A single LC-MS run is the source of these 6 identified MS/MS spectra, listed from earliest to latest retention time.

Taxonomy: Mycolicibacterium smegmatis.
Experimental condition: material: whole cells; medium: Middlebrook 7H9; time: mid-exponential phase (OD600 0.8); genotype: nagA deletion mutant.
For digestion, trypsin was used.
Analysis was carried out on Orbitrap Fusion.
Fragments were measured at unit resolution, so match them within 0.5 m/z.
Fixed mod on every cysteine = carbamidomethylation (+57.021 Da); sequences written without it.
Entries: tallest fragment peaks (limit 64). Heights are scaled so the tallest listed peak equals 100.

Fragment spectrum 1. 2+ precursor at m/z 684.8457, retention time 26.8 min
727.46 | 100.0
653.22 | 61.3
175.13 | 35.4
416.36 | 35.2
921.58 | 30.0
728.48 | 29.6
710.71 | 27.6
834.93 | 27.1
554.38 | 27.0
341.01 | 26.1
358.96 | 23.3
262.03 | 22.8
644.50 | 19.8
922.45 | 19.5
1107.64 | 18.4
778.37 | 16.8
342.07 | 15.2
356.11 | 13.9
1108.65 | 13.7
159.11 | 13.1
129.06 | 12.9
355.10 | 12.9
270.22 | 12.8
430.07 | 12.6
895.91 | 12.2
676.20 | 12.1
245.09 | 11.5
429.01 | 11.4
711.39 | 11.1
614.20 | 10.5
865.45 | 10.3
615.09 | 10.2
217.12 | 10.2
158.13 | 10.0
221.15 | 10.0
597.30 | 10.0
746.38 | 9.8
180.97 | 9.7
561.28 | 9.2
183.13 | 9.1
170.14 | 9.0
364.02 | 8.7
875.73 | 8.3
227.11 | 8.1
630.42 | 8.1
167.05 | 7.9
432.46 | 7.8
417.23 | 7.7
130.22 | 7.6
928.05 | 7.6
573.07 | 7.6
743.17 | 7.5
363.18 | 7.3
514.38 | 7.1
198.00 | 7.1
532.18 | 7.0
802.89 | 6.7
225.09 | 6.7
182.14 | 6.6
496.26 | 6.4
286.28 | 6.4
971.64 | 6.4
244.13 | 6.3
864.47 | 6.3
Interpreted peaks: 175.13 y1 +R, 416.36 y3 +KL, 630.42 y5 +VD, 727.46 y6 +P, 864.47 y7 +H, 921.58 y8 +G, 1107.64 y9 +W, 554.38 y9^2, 262.03 b2 +NM(+15.99), 158.13 y1-17, 270.22 y2-18, 514.38 y4-17, 244.13 b2-18, 245.09 b2-17, 159.11 immonium W, 417.23 y3 13C, 728.48 y6 13C, 922.45 y8 13C, 1108.65 y9 13C
Assignment: NM(+15.99)WGHPVDKLR (0.99)
PTMs: oxidation on M2
Monoisotopic mass: 1367.6768 Da
Intensity explained: 43%
Backbone bonds with an ion: 7 of 10
Observed mass: 1367.677 Da

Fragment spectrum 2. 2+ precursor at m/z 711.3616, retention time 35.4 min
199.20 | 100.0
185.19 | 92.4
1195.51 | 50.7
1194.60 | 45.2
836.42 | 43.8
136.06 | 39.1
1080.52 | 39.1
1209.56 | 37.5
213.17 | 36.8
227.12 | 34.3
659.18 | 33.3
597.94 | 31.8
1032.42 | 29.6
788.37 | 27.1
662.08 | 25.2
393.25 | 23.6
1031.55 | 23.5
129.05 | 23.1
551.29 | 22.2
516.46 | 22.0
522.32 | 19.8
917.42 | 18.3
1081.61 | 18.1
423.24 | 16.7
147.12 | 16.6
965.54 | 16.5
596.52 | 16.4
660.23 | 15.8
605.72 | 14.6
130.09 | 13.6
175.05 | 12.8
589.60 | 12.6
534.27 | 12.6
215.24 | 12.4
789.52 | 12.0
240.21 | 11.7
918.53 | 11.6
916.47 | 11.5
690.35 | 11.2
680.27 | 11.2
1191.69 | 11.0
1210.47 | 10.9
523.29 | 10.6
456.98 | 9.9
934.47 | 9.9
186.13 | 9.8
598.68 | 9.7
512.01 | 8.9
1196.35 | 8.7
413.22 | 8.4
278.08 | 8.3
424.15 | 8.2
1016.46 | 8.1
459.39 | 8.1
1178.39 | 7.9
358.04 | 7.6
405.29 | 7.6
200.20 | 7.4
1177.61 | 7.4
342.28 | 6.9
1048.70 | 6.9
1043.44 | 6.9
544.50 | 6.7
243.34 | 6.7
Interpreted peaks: 147.12 y1 +K, 423.24 y3 +FE, 551.29 y4 +K, 680.27 y5 +E, 836.42 y7 +GV, 965.54 y8 +E, 1080.52 y9 +D, 1209.56 y10 +E, 662.08 y11^2 +L, 213.17 b2 +VL, 342.28 b3 +E, 129.05 y1-18, 405.29 y3-18, 534.27 y4-17, 185.19 a2, 1081.61 y9 13C, 1210.47 y10 13C
Assignment: VLEDEGVEKFEK (0.99)
PTMs: none
Monoisotopic mass: 1420.7086 Da
Intensity explained: 34%
Backbone bonds with an ion: 9 of 11
Observed mass: 1420.709 Da

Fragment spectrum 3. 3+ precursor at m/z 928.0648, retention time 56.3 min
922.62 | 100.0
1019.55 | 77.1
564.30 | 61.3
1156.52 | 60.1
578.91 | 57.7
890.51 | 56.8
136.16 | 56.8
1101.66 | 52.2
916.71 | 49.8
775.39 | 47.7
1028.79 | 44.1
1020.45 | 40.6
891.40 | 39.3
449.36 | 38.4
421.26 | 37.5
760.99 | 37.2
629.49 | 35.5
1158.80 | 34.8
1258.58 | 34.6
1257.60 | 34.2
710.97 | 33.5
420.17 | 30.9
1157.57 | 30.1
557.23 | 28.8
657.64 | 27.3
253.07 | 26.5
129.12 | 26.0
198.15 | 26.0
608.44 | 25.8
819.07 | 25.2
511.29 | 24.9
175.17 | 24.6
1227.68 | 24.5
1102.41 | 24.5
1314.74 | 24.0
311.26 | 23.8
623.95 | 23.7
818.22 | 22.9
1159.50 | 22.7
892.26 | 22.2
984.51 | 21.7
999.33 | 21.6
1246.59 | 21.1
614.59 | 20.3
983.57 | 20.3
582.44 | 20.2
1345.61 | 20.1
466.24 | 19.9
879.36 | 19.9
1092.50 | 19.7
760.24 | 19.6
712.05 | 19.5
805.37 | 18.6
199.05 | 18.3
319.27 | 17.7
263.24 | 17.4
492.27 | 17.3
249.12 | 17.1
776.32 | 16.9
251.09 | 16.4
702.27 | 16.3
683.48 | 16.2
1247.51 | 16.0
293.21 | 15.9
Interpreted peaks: 175.17 y1 +R, 319.27 y3 +SG, 420.17 y4 +T, 557.23 y5 +H, 775.39 y7 +SM, 890.51 y8 +D, 1019.55 y9 +E, 1156.52 y10 +H, 578.91 y10^2, 1257.60 y11 +T, 629.49 y11^2, 710.97 y12^2 +Y, 760.24 y13^2 +V, 818.22 y14^2 +D, 999.33 y17^2 +TDF, 1101.66 y19^2 +FG, 1158.80 y20^2 +D, 1227.68 y21^2 +H, 819.07 y21^3, 466.24 b4, 1092.50 y19-18^2, 198.15 b2-18, 311.26 b3-18, 564.30 b5-17, 983.57 b9-18, 984.51 b9-17, 1246.59 b11-17, 136.16 immonium Y, 776.32 y7 13C, 1020.45 y9 13C, 1157.57 y10 13C, 1247.51 b11-17 13C
Assignment: QSLHDFGTDFDVYTHEDSMHTSGR (0.99)
PTMs: none
Monoisotopic mass: 2781.1725 Da
Intensity explained: 55%
Backbone bonds with an ion: 16 of 23
Observed mass: 2781.173 Da

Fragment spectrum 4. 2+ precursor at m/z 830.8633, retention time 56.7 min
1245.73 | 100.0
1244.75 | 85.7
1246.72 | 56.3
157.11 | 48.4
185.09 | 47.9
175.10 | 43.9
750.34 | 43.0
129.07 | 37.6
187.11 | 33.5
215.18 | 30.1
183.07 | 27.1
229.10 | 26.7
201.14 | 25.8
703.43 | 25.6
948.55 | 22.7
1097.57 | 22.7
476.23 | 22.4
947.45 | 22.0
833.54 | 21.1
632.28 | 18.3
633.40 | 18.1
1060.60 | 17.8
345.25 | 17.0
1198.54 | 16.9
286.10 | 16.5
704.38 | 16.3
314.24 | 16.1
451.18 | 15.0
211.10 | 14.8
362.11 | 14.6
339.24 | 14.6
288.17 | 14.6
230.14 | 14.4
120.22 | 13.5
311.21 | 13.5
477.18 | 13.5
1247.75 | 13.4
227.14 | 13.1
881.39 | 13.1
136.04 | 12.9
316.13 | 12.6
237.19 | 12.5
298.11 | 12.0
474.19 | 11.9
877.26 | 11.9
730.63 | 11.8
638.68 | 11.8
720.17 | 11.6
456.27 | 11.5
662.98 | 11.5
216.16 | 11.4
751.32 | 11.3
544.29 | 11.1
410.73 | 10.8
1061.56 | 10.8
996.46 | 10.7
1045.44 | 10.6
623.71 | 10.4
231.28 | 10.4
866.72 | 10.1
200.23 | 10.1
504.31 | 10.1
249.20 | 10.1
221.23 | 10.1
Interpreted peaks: 451.18 y4, 750.34 y7 +PTT, 881.39 y8 +M, 996.46 y9 +D, 1097.57 y10 +T, 1198.54 y11 +T, 215.18 b2 +DV, 362.11 b3 +F, 129.07 y1-18, 187.11 a2, 120.22 immonium F, 751.32 y7 13C
Assignment: DVFTTTDMPTTCGSK (0.90)
PTMs: only the fixed ones
Monoisotopic mass: 1659.7120 Da
Intensity explained: 20%
Backbone bonds with an ion: 8 of 14
Observed mass: 1659.712 Da

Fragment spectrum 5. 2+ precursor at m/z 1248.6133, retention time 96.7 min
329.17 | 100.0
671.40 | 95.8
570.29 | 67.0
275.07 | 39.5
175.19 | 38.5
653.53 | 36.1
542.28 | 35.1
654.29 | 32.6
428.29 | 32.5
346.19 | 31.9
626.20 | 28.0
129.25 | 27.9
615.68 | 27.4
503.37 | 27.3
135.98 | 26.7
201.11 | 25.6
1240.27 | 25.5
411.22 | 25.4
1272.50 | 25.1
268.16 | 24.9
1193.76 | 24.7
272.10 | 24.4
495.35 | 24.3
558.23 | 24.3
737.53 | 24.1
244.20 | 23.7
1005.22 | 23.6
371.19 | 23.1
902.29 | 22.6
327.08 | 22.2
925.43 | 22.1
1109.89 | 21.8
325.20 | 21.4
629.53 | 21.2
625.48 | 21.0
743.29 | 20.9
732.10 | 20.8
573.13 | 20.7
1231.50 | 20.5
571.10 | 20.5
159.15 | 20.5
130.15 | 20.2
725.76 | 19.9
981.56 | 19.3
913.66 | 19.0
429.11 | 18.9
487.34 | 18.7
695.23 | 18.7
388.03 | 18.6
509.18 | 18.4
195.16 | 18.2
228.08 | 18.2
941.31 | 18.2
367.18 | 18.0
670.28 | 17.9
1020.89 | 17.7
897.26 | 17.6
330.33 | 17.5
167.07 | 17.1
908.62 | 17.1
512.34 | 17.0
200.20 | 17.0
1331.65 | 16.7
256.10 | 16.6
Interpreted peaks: 175.19 y1 +R, 329.17 y3 +PG, 428.29 y4 +V, 913.66 y16^2, 570.29 b5, 671.40 b6 +T, 1331.65 b12, 411.22 y4-17, 542.28 a5, 135.98 immonium Y, 571.10 b5 13C
Assignment: FLDGHTPAYDLTYNDVFVVPGR (0.90)
PTMs: none
Monoisotopic mass: 2495.2121 Da
Intensity explained: 29%
Backbone bonds with an ion: 6 of 21
Observed mass: 2495.212 Da

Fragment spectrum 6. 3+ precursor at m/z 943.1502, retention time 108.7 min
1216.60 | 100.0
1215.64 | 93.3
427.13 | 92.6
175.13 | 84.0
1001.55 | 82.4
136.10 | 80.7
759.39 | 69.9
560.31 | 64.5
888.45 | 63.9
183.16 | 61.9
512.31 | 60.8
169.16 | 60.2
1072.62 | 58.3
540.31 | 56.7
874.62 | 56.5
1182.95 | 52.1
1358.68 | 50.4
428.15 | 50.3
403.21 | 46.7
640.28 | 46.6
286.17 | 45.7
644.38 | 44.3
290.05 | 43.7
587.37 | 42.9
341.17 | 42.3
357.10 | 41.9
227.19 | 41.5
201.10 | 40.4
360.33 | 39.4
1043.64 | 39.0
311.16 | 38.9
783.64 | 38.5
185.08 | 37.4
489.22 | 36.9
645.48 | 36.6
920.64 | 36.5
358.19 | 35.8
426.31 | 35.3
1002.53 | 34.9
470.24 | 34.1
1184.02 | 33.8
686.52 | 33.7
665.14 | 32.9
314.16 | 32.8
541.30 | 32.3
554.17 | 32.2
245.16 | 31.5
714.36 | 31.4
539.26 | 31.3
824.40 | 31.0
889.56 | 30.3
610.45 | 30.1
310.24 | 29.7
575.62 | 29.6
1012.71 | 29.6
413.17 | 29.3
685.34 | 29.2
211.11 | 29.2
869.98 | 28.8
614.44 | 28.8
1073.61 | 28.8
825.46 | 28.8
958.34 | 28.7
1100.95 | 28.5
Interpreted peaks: 175.13 y1 +R, 290.05 y2 +D, 403.21 y3 +L, 644.38 y5 +QL, 759.39 y6 +D, 888.45 y7 +E, 1001.55 y8 +L, 1072.62 y9 +A, 185.08 b2 +AL, 286.17 b3 +T, 614.44 b6 +EQA, 685.34 b7 +A, 889.56 y7 13C, 1002.53 y8 13C, 1073.61 y9 13C
Assignment: ALTEQAAPFDEALLGDLALEDQLLDR (0.90)
PTMs: none
Monoisotopic mass: 2826.4287 Da
Intensity explained: 26%
Backbone bonds with an ion: 12 of 25
Observed mass: 2826.429 Da